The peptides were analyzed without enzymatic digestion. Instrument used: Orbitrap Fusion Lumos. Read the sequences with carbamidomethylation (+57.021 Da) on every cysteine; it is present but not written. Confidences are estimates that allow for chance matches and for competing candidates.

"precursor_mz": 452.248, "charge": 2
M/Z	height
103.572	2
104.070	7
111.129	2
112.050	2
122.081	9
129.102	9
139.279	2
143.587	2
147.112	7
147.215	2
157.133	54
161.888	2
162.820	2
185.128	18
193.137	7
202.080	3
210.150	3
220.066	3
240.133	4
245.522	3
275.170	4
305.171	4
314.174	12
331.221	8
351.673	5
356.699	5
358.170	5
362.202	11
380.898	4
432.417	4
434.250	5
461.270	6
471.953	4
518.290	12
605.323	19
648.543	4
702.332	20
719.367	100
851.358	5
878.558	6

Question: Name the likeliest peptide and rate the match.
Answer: ALNSGVSQK, 0.99

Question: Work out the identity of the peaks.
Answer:
147.11  y1
275.17  y2
362.20  y3
461.27  y4
518.29  y5
605.32  y6
719.37  y7
185.13  b2
129.10  y1-H2O
702.33  y7-NH3
351.67  y7-NH3^2+
157.13  a2
202.08  internal NS
358.17  internal NSGV

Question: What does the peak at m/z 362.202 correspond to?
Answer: m/z 362.202, ion y3, the last 3 residues (SQK), charge 1+.

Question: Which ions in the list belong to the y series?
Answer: y1, y2, y3, y4, y5, y6 and y7.

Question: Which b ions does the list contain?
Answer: b2.

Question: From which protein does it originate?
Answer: DNA topoisomerase 2-alpha (TOP2A, P11388), residues 1446 to 1454.